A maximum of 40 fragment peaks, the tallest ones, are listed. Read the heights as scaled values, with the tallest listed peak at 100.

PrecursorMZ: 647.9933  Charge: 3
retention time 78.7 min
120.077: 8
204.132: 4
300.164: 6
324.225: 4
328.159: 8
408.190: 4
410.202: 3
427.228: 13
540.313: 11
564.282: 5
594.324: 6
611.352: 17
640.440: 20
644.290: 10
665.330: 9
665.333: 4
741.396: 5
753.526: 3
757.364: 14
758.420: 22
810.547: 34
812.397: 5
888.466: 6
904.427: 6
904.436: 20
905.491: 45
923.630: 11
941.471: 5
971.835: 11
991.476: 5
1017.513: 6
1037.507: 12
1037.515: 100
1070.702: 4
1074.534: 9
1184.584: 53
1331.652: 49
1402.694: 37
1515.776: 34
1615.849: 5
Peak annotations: y3 +C[+57.0215]TK = 408.19, y5 +GV = 564.28, y6 +T = 665.33, y7 +F = 812.40, y10 +PGA = 1037.51, y11 +F = 1184.58, y12 +F = 1331.65, y13 +A = 1402.69, y14 +L = 1515.78, b4 = 328.16, b5 +V = 427.23, b6 +L = 540.31, b7 +A = 611.35, b8 +F = 758.42, b9 +F = 905.49, b5-NH3 = 410.20, b7-NH3 = 594.32, b8-NH3 = 741.40, b9-NH3 = 888.47, a4 = 300.16
Proposed sequence: GGNVVLAFFPGAFTGVC[+57.0215]TK
P(correct): 0.90
Calculated monoisotopic mass: 1940.9819 Da | Precursor error: -12.2 ppm | Bonds covered: 10 of 18 | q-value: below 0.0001 | Protein's organism: Cuniculiplasma divulgatum | Neutral mass: 1940.958 Da | Stretches of unproven order: G1-V4, P10-A12, G15-V16, C17-K19

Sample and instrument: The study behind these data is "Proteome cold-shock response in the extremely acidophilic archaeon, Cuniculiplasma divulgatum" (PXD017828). Material from Cuniculiplasma divulgatum was analysed. The study asks how the acidophilic archaeon Cuniculiplasma divulgatum responds to a short cold shock. Triplicate exponential cultures grown at 37 °C were split; one half was placed at 0 °C for 3 h while the other half stayed at 37 °C, and intracellular proteomes were compared by label-free quantification. The sample: strain: S5 (JCM 30642T); material: cells; medium: modified DSMZ medium 88. Proteins were proteolysed with trypsin.